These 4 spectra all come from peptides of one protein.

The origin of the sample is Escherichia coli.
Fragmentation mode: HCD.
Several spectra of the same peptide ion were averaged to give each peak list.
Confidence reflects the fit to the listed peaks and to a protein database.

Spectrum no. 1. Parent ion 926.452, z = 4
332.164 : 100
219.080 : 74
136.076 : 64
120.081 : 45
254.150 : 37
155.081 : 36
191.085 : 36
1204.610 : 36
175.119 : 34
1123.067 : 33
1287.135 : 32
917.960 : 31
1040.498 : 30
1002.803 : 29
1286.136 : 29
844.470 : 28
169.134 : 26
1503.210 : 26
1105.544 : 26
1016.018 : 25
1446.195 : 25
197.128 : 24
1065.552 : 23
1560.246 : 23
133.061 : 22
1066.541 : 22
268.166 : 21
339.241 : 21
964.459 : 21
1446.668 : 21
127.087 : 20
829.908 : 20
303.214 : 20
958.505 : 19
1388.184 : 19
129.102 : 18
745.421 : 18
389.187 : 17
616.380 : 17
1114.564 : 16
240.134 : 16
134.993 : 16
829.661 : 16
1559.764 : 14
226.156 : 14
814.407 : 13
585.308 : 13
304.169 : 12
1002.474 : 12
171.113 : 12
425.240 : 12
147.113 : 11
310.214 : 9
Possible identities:
- M[+15.9949]AIGPVIDN[+0.9840]GFYYDVDLDRTLTQEDVEALEKR	confident, 99%
Annotation: imm. F (120.081), imm. Y (136.076), b2-CH4SO+ (155.081), internal-PV-CO (169.134), internal-IG (171.113), y1+ (175.119), a2+ (191.085), internal-PV (197.128), b2+ (219.080), internal-GPV (254.150), b3-CH4SO+ (268.166), y2+ (303.214), a3+ (304.169), internal-PVI (310.214), b3+ (332.164), b4+ (389.187), internal-PVID (425.240), b6+ (585.308), y5+ (616.380), y6+ (745.421), y16++ (958.505), y25+++ (1002.474), y25+++ isotope (1002.803), y17++ (1016.018), y18++ (1065.552), y28+++ (1105.544), y19++ (1123.067), y20++ (1204.610), y21++ (1286.136), y23++ (1388.184), y25++ (1503.210), y26++ (1559.764), y26++ isotope (1560.246)

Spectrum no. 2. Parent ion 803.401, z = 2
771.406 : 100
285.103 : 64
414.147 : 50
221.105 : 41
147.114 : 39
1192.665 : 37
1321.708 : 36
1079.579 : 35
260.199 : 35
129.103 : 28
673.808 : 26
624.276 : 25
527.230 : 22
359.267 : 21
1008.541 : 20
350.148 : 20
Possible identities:
- M[+15.9949]HELAEKNYDVIK	confident, 99%
Annotation: y1-H2O+ (129.103), y1+ (147.114), b2-CH4SO+ (221.105), y2+ (260.199), b2+ (285.103), b3-CH4SO+ (350.148), y3+ (359.267), b3+ (414.147), b4+ (527.230), b10++ (624.276), b11++ (673.808), p-CH4SO++ (771.406), y8+ (1008.541), y9+ (1079.579), y10+ (1192.665), y11+ (1321.708)

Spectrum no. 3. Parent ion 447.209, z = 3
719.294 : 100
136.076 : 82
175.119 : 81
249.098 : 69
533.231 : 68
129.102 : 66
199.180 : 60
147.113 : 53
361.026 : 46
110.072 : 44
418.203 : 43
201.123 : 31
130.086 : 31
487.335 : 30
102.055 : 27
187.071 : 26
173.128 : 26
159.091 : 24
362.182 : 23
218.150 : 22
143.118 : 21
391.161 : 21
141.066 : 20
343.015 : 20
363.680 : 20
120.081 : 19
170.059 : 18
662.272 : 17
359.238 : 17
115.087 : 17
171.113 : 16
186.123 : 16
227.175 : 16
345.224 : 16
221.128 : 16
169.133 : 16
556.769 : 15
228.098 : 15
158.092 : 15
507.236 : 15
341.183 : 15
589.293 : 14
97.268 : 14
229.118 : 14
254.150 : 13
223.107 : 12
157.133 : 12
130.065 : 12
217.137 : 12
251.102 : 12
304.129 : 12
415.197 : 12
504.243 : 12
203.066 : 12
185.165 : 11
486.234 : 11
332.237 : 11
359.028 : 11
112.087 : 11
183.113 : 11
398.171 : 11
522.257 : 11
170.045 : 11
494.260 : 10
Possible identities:
- LSASYVGEDNER	confident, 99%
Annotation: imm. E (102.055), imm. R-NH3 (112.087), imm. Y (136.076), y1-NH3+ (158.092), a2+ (173.128), y1+ (175.119), b2-H2O+ (183.113), b2+ (201.123), b3-H2O+ (254.150), b4-H2O+ (341.183), y3+ (418.203), a5+ (494.260), b5-H2O+ (504.243), b5+ (522.257), y4+ (533.231), y5+ (662.272), y6+ (719.294)

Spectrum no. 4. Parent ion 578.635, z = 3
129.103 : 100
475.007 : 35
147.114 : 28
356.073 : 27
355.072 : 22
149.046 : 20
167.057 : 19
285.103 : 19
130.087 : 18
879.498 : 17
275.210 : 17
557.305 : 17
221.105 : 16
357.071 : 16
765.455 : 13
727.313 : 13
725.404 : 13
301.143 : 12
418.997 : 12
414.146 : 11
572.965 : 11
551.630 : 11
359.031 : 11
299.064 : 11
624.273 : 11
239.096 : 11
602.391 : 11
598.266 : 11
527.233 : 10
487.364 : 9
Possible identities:
- M[+15.9949]HELAEKNYDVIKK	confident, 99%
Annotation: y1-H2O+ (129.103), y1-NH3+ (130.087), y1+ (147.114), b2-CH4SO+ (221.105), y2+ (275.210), b2+ (285.103), b3+ (414.146), y4+ (487.364), b4+ (527.233), p-CH4SO+++ (557.305), p-NH3+++ (572.965), b5+ (598.266), y5+ (602.391), b10++ (624.273), y12++ (725.404), b6+ (727.313), y6+ (765.455), y7+ (879.498)

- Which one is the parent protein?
  Threonine--tRNA ligase (thrS, P0A8M3).

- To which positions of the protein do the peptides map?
  MAIGPVIDNGFYYDVDLDRTLTQEDVEALEKR (92-123), MHELAEKNYDVIK (124-136), MHELAEKNYDVIKK (124-137), LSASYVGEDNER (493-504).

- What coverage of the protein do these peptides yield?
  Residue count: 58 covered of 642 total (9%).